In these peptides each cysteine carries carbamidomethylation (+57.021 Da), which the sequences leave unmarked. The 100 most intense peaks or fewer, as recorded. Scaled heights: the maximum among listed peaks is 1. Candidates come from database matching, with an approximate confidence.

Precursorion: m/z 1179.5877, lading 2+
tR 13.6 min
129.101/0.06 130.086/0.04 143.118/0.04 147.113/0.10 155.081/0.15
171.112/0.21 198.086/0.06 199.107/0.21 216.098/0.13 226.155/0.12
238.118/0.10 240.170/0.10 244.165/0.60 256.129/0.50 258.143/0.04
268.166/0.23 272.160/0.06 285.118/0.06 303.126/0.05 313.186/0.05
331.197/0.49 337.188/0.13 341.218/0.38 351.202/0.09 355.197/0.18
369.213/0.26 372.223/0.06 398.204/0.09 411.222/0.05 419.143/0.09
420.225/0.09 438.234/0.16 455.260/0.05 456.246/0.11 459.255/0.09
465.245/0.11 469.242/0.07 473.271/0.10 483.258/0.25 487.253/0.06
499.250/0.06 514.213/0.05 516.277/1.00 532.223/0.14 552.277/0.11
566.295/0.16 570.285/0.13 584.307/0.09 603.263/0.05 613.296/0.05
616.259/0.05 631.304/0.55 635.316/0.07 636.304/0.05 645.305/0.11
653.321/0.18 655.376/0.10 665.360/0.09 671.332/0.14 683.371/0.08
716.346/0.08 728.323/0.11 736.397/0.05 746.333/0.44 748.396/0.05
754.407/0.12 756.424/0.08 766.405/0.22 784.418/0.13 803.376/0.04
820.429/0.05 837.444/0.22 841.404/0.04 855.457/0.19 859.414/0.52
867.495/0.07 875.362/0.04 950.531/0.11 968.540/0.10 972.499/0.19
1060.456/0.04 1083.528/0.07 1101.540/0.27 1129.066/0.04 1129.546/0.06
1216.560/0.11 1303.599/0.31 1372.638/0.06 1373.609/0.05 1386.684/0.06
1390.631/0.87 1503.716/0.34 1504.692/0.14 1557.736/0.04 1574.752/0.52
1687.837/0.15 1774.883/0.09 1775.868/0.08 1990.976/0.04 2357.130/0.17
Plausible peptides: {"TPGLSQSLALSSDEILDDGQSPK": "99%"}
Formula: C99H164N26O40 | Share of listed intensity explained: 80% | Bonds covered: 22 of 22 | Measured neutral mass: 2357.161 Da | Order taken from the database: none
Matched peaks: 147.113 y1 | 244.165 y2 | 331.197 y3 | 459.255 y4 | 516.277 y5 | 631.304 y6 | 746.333 y7 | 859.414 y8 | 972.499 y9 | 1101.540 y10 | 1216.560 y11 | 1303.599 y12 | 1390.631 y13 | 1503.716 y14 | 1574.752 y15 | 1687.837 y16 | 1774.883 y17 | 1129.066 y22++ | 199.107 b2 | 256.129 b3 | 369.213 b4 | 456.246 b5 | 584.307 b6 | 671.332 b7 | 784.418 b8 | 855.457 b9 | 968.540 b10 | 1386.684 b14 | 129.101 y1-H2O | 130.086 y1-NH3 | 226.155 y2-H2O | 313.186 y3-H2O | 499.250 y5-NH3 | 613.296 y6-H2O | 728.323 y7-H2O | 841.404 y8-H2O | 1083.528 y10-H2O | 1373.609 y13-NH3 | 1557.736 y15-NH3 | 238.118 b3-H2O | 351.202 b4-H2O | 438.234 b5-H2O | 566.295 b6-H2O | 653.321 b7-H2O | 766.405 b8-H2O | 837.444 b9-H2O | 950.531 b10-H2O | 171.112 a2 | 341.218 a4 | 756.424 a8 | 155.081 internal PG | 198.086 internal SQ-H2O | 216.098 internal SQ | 258.143 internal GLS | 268.166 internal PGL | 272.160 internal SLA | 355.197 internal PGLS | 419.143 internal SSDE | 483.258 internal PGLSQ | 570.285 internal PGLSQS

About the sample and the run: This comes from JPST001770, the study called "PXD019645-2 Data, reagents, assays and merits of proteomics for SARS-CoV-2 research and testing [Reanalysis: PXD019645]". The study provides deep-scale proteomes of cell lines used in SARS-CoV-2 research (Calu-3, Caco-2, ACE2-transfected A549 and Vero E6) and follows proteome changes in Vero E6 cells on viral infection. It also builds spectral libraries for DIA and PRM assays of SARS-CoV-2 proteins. Digestion enzyme: trypsin. Data acquired on Orbitrap Fusion Lumos.